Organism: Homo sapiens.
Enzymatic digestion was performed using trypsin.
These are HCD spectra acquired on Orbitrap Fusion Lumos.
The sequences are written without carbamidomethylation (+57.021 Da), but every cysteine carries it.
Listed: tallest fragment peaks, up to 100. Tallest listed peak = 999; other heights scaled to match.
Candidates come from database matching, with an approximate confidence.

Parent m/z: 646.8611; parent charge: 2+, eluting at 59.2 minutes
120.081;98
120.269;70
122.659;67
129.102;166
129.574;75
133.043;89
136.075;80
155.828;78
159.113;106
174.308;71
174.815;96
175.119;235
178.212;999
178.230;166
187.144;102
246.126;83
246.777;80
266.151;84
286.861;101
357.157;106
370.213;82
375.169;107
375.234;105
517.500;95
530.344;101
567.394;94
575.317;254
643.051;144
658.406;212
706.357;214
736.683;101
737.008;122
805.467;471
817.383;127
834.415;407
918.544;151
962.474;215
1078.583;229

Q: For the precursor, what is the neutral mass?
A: Using (m/z − 1.00728) × 2, the mass is 1291.708 Da.

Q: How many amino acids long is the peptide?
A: 9 residues long.

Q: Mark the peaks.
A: F immonium = 120.081; C(cam) immonium = 133.043; y1 = 175.119; a2 = 187.144; b3-H2O = 357.157; b3 = 375.169; y3 = 530.344; y4 = 658.406; y5 = 805.467; y6 = 918.544; y7 = 1078.583

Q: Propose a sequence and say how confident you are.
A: LTCLFQIK(+114.04)R (prob. 99%)
Probable co-eluting peptide: ESLQQMAEVTR, 2+, precursor 646.32. Ions: y3 = 375.234; y5 = 575.317; y6 = 706.357; y7 = 834.415; y8 = 962.474